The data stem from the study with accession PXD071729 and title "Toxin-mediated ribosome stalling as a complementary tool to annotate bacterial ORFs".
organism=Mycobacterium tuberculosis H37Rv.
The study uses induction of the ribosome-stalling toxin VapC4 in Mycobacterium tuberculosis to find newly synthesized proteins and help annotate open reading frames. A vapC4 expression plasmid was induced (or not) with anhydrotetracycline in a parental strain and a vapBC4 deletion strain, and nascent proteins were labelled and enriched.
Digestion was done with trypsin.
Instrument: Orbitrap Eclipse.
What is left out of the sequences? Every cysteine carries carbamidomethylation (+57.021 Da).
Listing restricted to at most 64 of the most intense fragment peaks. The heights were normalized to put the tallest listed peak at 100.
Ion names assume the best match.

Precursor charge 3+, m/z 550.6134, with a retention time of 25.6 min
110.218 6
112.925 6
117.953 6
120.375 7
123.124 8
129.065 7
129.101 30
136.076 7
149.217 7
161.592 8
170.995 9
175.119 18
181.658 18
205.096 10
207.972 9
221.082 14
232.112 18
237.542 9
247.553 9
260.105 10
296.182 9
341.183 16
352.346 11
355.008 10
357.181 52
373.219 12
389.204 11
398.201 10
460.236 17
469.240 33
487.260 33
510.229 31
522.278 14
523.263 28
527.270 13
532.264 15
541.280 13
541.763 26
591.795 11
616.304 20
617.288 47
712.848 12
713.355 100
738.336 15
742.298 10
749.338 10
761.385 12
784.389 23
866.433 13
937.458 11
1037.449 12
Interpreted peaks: b2 = 129.065 | y1 = 175.119 | internal PDK = 341.183 | y6(2+) = 357.181 | y3 = 373.219 | internal GPDK = 398.201 | b10-H2O(2+) = 460.236 | b5 = 469.240 | y4 = 487.260 | y5 = 616.304 | y13(2+) = 712.848 | y6 = 713.355 | b8 = 738.336 | y14(2+) = 761.385 | y7 = 784.389 | b9 = 866.433 | b10 = 937.458
Top hit: AGPDKGPDKAPENPTR
Assignment confidence: 99%
Close rivals: none found
Modified residues: none
Monoisotopic mass: 1648.8169 Da
Error: +0.9 ppm
Bond coverage: 10 of 15
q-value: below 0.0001
Protein match: TetR family transcriptional regulator (icaR, A0A0T9CT32)
Order not shown by the fragments: A1-G2, D4-K5, G6-D8, P14-T15